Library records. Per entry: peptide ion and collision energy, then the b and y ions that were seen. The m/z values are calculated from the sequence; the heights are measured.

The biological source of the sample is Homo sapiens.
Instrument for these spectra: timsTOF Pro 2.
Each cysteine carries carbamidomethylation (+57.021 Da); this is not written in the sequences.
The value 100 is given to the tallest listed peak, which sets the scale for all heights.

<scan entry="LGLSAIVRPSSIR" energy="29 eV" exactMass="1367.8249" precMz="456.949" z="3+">
<productMz>288.203 358.214 375.235 407.748 442.266 462.267 499.809 543.325 559.320 599.867 628.378 715.421 927.573 1085.643</productMz>
<intensity>47 8 24 41 70 22 77 100 93 84 66 8 40 38</intensity>
<ann>"y2+" "y6++" "y3+" "y7++" "b5+" "y4+" "y9++" "y10++" "y5+" "y11++" "y12++" "y6+" "y8+" "y10+"</ann>
</scan>

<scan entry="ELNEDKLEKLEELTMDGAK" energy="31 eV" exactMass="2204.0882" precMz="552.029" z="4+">
<productMz>243.134 275.171 311.647 390.198 521.239 617.821 622.286 735.371 971.468 993.456</productMz>
<intensity>30 53 38 100 52 7 27 9 16 32</intensity>
<ann>"b2+" "y3+" "y6++" "y4+" "y5+" "y11++" "y6+" "y7+" "b8+" "y9+"</ann>
</scan>

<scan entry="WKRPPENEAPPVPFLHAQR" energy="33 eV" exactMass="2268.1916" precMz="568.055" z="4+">
<productMz>256.140 374.215 434.743 454.741 471.283 484.277 511.274 519.262 532.804 554.780 581.330 603.307 624.358 701.367 771.426 794.431 823.428 851.439 868.479 967.547 1037.516 1064.600 1108.553 1401.727</productMz>
<intensity>45 11 44 17 20 26 100 28 7 59 7 32 7 30 16 18 14 36 46 24 24 7 17 28</intensity>
<ann>"y4++" "y3+" "y7++" "b7++" "b3+" "y8++" "y4+" "b8++" "y9++" "b9++" "y10++" "b10++" "y5+" "b12++" "y6+" "b6+" "b14++" "y15++" "y7+" "y8+" "b8+" "y9+" "b9+" "b12+"</ann>
</scan>

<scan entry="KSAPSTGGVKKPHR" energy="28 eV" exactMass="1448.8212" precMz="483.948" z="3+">
<productMz>333.214 409.231 471.256 490.293 533.809 537.326 572.304 582.336 617.854 661.370 665.421 686.347 821.510 878.532 1066.612 1163.664</productMz>
<intensity>75 100 35 54 21 52 20 79 22 31 25 31 10 7 19 37</intensity>
<ann>"y5++" "y3+" "b5+" "y9++" "y10++" "y4+" "b6+" "y11++" "y12++" "y13++" "y5+" "b8+" "y7+" "y8+" "y10+" "y11+"</ann>
</scan>

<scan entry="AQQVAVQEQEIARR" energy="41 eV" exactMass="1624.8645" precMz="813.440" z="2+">
<productMz>328.162 402.257 427.230 498.267 597.336 644.384 772.442 1298.718</productMz>
<intensity>78 36 39 83 100 64 63 19</intensity>
<ann>"b3+" "y3+" "b4+" "b5+" "b6+" "y5+" "y6+" "y11+"</ann>
</scan>

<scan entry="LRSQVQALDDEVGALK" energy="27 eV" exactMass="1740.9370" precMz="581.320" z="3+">
<productMz>388.255 392.227 480.256 485.283 487.324 584.352 616.366 628.318 712.410 731.393 783.447 846.420 896.531 959.504 1030.542 1158.600</productMz>
<intensity>48 100 65 56 42 60 38 55 60 44 14 83 69 68 58 19</intensity>
<ann>"y4+" "b7++" "y9++" "b4+" "y5+" "b5+" "y6+" "b11++" "b6+" "y7+" "b7+" "y8+" "b8+" "y9+" "y10+" "y11+"</ann>
</scan>

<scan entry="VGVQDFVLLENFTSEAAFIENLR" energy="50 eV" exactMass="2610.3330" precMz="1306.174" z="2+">
<productMz>499.251 531.289 644.373 791.441 858.472 933.515 971.556 1062.558 1100.599 1149.590 1250.638 1462.758 1511.749 1640.792</productMz>
<intensity>17 83 37 23 100 30 37 39 42 30 38 34 73 32</intensity>
<ann>"b5+" "y4+" "y5+" "y6+" "b8+" "y8+" "b9+" "y9+" "b10+" "y10+" "y11+" "b13+" "y13+" "y14+"</ann>
</scan>

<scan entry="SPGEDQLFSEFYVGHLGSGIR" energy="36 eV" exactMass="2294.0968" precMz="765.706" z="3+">
<productMz>371.156 602.362 727.326 739.421 784.896 796.442 841.438 895.511 962.981 1058.574 1205.643 1556.690</productMz>
<intensity>17 88 42 45 78 53 38 77 100 77 85 70</intensity>
<ann>"b4+" "y6+" "b7+" "y7+" "y14++" "y8+" "y15++" "y9+" "y17++" "y10+" "y11+" "b14+"</ann>
</scan>

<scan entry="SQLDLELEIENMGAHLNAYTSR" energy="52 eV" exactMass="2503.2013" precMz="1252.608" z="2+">
<productMz>928.462 1032.522 1041.546 1170.589 1334.627 1463.670 1543.731</productMz>
<intensity>54 76 27 59 70 100 68</intensity>
<ann>"b8+" "y9+" "b9+" "b10+" "y12+" "y13+" "b14+"</ann>
</scan>

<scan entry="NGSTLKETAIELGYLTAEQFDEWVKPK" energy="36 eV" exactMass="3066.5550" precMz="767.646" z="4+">
<productMz>329.208 372.261 451.733 471.329 508.275 572.796 588.806 601.330 653.327 688.846 739.370 795.912 795.922 877.443 902.458 905.954 1027.017 1048.546 1083.560 1144.584 1305.647 1477.753</productMz>
<intensity>16 100 90 21 37 52 34 36 72 64 43 49 55 37 79 70 31 60 40 33 16 30</intensity>
<ann>"y5++" "y3+" "b9++" "y4+" "b10++" "b11++" "y9++" "b6+" "y10++" "y11++" "y12++" "y13++" "b15++" "y14++" "b9+" "y15++" "y17++" "y8+" "y18++" "b11+" "y10+" "b14+"</ann>
</scan>

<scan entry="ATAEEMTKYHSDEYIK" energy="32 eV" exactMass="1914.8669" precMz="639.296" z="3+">
<productMz>260.197 423.260 446.214 502.214 527.746 552.303 581.763 625.280 642.317 667.330 707.837 747.314 754.362 772.359 828.846 836.880 872.398 891.421 922.922 1054.484</productMz>
<intensity>52 22 23 8 100 24 30 59 31 23 30 60 57 48 21 47 59 39 25 33</intensity>
<ann>"y2+" "y3+" "y7++" "b5+" "y8++" "y4+" "b10++" "b11++" "y10++" "y5+" "y11++" "b13++" "y6+" "y12++" "b14++" "y13++" "y14++" "y7+" "y15++" "y8+"</ann>
</scan>

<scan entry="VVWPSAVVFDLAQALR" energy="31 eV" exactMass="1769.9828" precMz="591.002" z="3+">
<productMz>487.299 640.345 671.420 739.414 933.515 1032.584</productMz>
<intensity>48 21 65 25 21 100</intensity>
<ann>"y4+" "b6+" "y6+" "b7+" "y8+" "y9+"</ann>
</scan>